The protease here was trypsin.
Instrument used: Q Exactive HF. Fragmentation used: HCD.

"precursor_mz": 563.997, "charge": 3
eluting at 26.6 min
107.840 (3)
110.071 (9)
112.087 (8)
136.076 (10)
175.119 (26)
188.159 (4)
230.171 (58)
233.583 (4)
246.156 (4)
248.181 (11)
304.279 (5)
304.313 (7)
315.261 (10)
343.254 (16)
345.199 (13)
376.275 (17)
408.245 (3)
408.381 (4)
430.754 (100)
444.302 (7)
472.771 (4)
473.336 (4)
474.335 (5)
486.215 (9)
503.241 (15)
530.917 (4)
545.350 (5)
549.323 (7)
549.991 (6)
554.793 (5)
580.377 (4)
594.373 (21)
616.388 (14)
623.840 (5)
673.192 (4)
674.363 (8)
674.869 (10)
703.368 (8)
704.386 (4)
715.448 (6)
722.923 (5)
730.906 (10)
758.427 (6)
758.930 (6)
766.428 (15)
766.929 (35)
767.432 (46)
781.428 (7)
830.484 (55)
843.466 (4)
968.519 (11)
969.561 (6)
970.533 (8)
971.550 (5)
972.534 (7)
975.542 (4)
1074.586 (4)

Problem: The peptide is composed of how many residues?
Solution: 11 residues.

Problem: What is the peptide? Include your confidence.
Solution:
  (tmt)-LTTAVDK(tmt)PC(cam)AR, 0.99

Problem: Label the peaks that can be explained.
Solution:
430.75	y5 2+
230.17	intact tag
830.48	b6
175.12	y1
594.37	b7 2+
343.25	b1
503.24	y4
616.39	b4
315.26	a1
674.87	y10 2+ isotope
486.22	y4-NH3
674.36	y10 2+
112.09	imm(R-NH3)
444.30	b2
758.93	b10 2+ isotope
758.43	b10 2+
715.45	b5
722.92	b9 2+
545.35	b3
623.84	y9 2+
843.47	y5-NH3
1074.59	y7
246.16	y2

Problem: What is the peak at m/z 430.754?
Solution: m/z 430.754: y5 2+, the last 5 residues (KPCAR), charge 2+.

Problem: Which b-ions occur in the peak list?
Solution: b1, b2, b3, b4, b5, b6, b7, b9 and b10.